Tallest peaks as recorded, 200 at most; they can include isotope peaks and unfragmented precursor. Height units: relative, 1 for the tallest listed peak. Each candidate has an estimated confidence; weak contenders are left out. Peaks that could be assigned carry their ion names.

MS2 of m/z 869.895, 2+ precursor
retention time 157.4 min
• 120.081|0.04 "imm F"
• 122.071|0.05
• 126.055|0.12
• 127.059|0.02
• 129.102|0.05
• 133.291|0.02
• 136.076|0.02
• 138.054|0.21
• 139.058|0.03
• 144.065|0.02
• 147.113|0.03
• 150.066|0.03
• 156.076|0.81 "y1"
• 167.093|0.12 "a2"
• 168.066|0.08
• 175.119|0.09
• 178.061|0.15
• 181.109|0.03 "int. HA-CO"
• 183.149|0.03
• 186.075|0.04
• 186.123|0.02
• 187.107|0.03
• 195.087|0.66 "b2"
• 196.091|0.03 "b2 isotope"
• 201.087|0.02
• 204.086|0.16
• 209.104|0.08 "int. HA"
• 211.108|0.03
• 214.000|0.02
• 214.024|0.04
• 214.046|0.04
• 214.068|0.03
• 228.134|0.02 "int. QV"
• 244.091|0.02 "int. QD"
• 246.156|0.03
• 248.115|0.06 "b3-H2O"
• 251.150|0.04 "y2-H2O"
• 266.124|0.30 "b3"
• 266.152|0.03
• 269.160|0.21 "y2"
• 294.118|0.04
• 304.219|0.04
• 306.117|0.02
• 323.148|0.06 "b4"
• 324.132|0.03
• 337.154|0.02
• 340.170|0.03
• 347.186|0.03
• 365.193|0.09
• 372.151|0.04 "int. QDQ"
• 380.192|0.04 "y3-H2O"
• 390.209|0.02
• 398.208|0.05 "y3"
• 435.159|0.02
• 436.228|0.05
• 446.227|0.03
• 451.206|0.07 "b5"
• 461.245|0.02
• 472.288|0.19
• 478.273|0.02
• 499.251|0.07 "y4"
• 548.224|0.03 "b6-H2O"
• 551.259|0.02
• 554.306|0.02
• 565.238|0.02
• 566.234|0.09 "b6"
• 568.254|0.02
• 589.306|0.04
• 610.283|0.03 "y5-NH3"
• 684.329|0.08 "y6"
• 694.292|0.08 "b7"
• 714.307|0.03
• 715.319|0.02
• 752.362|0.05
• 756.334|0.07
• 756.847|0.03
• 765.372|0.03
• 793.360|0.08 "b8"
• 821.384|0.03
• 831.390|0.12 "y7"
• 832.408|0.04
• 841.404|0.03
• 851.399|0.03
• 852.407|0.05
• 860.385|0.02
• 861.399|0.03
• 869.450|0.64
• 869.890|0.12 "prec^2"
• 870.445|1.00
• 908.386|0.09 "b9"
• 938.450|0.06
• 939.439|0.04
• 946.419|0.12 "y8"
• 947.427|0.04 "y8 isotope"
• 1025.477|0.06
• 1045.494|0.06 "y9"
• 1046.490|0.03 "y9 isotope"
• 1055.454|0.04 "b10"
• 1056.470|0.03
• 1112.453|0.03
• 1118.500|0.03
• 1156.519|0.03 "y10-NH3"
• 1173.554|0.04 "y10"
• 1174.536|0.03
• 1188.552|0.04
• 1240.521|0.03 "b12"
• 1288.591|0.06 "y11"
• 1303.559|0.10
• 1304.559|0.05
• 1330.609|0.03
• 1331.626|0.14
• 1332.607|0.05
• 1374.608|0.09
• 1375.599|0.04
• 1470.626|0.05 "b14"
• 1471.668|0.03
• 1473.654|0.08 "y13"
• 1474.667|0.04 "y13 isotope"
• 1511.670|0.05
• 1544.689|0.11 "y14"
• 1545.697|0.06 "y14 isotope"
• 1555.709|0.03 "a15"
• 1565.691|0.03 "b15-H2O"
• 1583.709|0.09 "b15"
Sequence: GHAGQDQVDFGQTELH
Confidence: almost certain, 99%
Modifications: none
Formula: C73H107N23O27
Intensity explained: 46%
Backbone bonds with an ion: 13 of 15
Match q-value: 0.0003
Source protein: Semaphorin-7A (SEMA7A, U3NLN1)
Location: 56-71
Taxon: Callithrix jacchus
Neutral mass: 1737.775 Da
Cleavage: one end was not made by the enzyme

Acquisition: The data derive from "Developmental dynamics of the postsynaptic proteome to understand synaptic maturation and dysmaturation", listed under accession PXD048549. Species in the dataset: Callithrix jacchus and Mus musculus. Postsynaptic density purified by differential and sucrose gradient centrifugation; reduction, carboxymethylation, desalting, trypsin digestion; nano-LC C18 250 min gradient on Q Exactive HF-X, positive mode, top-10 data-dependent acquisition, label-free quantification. The sample: health: normal; time: adult; extract: postsynaptic density fraction. The proteins were cleaved with trypsin. These are HCD spectra acquired on Q Exactive HF-X.